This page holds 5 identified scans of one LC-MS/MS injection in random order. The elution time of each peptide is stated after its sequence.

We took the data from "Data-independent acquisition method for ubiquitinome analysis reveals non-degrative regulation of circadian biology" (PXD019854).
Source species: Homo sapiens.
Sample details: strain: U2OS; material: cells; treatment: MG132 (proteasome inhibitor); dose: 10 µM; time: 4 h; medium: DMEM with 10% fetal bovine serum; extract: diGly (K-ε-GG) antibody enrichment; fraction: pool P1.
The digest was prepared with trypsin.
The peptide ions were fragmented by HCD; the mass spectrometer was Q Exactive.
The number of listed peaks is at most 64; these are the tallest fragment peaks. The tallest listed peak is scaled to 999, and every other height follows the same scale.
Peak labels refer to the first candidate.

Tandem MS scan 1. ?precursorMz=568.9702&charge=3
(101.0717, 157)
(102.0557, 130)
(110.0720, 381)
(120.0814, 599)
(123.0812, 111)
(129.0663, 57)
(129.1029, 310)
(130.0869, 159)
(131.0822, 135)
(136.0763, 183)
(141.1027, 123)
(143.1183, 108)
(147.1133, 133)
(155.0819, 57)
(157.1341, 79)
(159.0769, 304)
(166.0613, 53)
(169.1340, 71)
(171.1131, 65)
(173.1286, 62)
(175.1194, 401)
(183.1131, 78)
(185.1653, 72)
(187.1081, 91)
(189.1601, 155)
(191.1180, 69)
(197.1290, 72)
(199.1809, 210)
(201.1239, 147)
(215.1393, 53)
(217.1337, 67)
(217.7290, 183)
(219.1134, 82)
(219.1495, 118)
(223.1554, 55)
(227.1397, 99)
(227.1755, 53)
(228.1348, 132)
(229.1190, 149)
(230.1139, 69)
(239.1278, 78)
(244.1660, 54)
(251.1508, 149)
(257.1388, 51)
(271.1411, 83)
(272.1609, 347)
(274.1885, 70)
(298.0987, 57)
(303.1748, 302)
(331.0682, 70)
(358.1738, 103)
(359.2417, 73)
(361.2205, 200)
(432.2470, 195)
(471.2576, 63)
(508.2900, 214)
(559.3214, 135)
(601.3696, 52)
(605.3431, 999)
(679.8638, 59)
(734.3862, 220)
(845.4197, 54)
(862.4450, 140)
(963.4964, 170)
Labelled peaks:
y5 605.3431
F immonium 120.0814
y1 175.1194
b3 272.1609
b2 159.0769
y5^2 303.1748
y6 734.3862
y4 508.2900
int. LI-CO 199.1809
y3 361.2205
y8 963.4964
Q immonium 101.0717
int. ID 229.1190
int. ID-CO 201.1239
y7 862.4450
a2 131.0822
E immonium 102.0557
int. GL-CO 143.1183
int. DK[GG] 358.1738
int. SV 187.1081
y2 274.1885
int. TQ 230.1139
int. GL 171.1131
int. IDK[GG] 471.2576
y7-NH3 845.4197
a3 244.1660
int. LI 227.1755
Leading candidate: TGLIDK[GG]TQEPFSVR
Assignment confidence: almost certain
Eluted at 65.2 min

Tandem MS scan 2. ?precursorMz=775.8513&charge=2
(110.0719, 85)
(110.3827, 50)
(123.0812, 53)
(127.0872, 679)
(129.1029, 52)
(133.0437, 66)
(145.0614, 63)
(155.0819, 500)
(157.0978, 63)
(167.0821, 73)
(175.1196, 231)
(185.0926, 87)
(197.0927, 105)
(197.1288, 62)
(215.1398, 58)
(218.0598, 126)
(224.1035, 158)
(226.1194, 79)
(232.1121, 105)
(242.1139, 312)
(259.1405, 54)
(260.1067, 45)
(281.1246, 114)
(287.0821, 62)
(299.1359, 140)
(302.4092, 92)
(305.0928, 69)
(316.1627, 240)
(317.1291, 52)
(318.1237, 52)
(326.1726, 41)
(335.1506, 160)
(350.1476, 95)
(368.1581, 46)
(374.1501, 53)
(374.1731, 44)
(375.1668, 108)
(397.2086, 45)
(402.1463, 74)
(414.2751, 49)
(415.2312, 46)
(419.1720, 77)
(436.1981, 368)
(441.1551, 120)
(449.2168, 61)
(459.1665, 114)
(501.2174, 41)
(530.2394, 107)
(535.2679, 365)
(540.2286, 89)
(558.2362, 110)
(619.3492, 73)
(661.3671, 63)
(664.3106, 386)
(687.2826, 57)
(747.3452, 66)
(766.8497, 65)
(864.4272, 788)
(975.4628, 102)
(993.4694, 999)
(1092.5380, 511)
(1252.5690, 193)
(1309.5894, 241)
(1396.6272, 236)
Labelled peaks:
y8 993.4694
y7 864.4272
a2 127.0872
y9 1092.5380
b2 155.0819
y5 664.3106
y3 436.1981
y4 535.2679
b3 242.1139
y11 1309.5894
y12 1396.6272
y1 175.1196
y10 1252.5690
y2 335.1506
b3-H2O 224.1035
b4 299.1359
int. GC[Carbamidomethyl] 218.0598
b5-H2O 441.1551
b4-H2O 281.1246
b5 459.1665
b6 558.2362
a6 530.2394
int. C[Carbamidomethyl]V-CO 232.1121
y8-H2O 975.4628
b6-H2O 540.2286
int. PS 185.0926
y3-NH3 419.1720
int. PSGC[Carbamidomethyl] 402.1463
int. PS-H2O 167.0821
int. SGC[Carbamidomethyl] 305.0928
y13^2 747.3452
C(cam) immonium 133.0437
precursor-H2O^2 766.8497
int. SG 145.0614
int. PS-CO 157.0978
int. SGC[Carbamidomethyl]-H2O 287.0821
b7 687.2826
int. GC[Carbamidomethyl]V 317.1291
y2-NH3 318.1237
int. C[Carbamidomethyl]V 260.1067
int. PSGC[Carbamidomethyl]V 501.2174
Leading candidate: GPSGC[Carbamidomethyl]VESLEVTC[Carbamidomethyl]R
Assignment confidence: almost certain
Eluted at 50.0 min

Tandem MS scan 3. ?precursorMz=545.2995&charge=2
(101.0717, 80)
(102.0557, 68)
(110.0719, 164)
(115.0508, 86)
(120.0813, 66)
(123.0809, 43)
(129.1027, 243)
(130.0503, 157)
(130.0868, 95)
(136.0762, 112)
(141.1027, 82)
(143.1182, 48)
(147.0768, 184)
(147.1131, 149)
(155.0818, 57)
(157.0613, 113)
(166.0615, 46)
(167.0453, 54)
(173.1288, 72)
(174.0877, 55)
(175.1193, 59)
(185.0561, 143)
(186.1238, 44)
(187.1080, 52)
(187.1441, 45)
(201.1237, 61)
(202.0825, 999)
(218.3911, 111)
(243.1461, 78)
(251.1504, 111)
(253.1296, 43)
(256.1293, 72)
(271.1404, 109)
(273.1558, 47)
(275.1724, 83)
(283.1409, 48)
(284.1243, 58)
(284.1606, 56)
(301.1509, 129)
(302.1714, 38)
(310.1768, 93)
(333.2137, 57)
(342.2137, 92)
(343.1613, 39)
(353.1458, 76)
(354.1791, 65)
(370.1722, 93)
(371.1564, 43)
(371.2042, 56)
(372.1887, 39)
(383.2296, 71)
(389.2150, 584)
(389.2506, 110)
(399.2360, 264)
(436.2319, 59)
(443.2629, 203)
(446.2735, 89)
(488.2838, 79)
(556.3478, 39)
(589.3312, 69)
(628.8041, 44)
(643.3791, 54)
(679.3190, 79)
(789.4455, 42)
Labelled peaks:
b2 202.0825
y2 389.2150
int. TVK[GG] 443.2629
y1 147.0768
y1-NH3 130.0503
b2-NH3 185.0561
b3 301.1509
b4-H2O 370.1722
int. VK[GG] 342.2137
Q immonium 101.0717
y3 488.2838
int. SI-CO 173.1288
y4 589.3312
int. SI 201.1237
b3-NH3 284.1243
int. SIT-H2O 284.1606
y2-H2O 371.2042
a2 174.0877
int. VS 187.1080
b3-H2O 283.1409
a3 273.1558
b4-NH3 371.1564
y6 789.4455
int. ITVK[GG] 556.3478
y2-NH3 372.1887
int. SIT 302.1714
Leading candidate: SNVSITVK[GG]Q
Assignment confidence: almost certain
Eluted at 34.5 min

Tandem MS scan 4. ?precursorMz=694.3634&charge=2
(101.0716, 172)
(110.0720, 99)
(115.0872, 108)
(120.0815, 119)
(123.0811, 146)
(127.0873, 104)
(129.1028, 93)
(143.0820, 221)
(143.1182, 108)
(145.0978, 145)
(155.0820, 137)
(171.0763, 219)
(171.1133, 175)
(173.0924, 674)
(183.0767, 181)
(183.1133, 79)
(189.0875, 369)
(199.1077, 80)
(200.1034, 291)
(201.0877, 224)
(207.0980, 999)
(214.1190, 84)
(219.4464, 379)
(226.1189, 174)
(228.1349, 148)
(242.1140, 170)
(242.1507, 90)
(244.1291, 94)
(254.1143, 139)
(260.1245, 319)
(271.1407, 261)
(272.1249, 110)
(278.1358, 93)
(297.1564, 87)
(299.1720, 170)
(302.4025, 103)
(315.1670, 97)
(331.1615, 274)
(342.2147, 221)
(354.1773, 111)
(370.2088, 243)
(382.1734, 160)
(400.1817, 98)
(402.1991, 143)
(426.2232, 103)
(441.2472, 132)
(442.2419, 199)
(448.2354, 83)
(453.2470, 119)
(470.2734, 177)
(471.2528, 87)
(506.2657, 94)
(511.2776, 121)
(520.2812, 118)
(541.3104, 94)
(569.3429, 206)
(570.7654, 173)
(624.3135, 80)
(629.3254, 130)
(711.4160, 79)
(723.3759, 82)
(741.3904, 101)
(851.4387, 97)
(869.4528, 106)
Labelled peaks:
y2 207.0980
a2 173.0924
y2-H2O 189.0875
y3-H2O 260.1245
int. AQ 200.1034
y4-H2O 331.1615
int. AAQ 271.1407
b2 201.0877
int. AA 143.0820
int. K[GG]V 342.2147
int. AQK[GG] 442.2419
b2-H2O 183.0767
int. QK[GG]V 470.2734
int. AV 171.1133
Q immonium 101.0716
int. GAVA 299.1720
b4-H2O 382.1734
int. VGA 228.1349
y5-H2O 402.1991
b3-H2O 254.1143
y8-H2O 629.3254
b10-H2O^2 511.2776
b10^2 520.2812
b3 272.1249
int. AV-CO 143.1182
int. AA-CO 115.0872
b8 869.4528
b8-H2O^2 426.2232
b6 741.3904
b4 400.1817
b8-H2O 851.4387
int. AAAT 315.1670
a3 244.1291
int. AQK[GG]V 541.3104
y3 278.1358
int. AVA 242.1507
int. AAA 214.1190
b6-H2O 723.3759
b5-H2O 624.3135
Leading candidate: EAAQK[GG]VGAVAAATS
Assignment confidence: almost certain
Eluted at 34.8 min

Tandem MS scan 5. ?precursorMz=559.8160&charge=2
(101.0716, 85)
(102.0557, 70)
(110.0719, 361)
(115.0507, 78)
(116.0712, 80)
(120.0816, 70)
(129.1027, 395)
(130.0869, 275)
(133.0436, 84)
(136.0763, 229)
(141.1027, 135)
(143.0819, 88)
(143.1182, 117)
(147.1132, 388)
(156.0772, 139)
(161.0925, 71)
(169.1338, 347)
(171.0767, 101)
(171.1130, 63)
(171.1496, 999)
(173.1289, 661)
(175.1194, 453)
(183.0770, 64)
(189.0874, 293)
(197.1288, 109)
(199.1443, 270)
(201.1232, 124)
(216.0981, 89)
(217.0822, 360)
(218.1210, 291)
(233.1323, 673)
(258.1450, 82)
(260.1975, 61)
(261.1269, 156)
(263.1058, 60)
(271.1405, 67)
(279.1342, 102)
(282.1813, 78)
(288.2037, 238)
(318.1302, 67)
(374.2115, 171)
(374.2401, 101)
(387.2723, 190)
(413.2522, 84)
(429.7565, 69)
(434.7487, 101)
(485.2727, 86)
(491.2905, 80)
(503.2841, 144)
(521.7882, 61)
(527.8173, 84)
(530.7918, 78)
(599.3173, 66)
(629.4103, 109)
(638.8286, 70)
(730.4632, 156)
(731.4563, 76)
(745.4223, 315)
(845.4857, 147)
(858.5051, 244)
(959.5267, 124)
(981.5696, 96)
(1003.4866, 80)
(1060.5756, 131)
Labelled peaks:
a2 233.1323
y1-H2O 129.1027
y1 147.1132
y5 745.4223
y1-NH3 130.0869
y6 858.5051
b3 374.2115
b2 261.1269
y4 503.2841
b2-CH4SO 197.1288
y3 374.2401
y4-H2O 485.2727
precursor-CH4SO^2 527.8173
E immonium 102.0557
y6^2 429.7565
b4-NH3 599.3173
y2 260.1975
Leading candidate: M[Oxidation]LIK[GG]ENIK
Assignment confidence: almost certain
Eluted at 28.9 min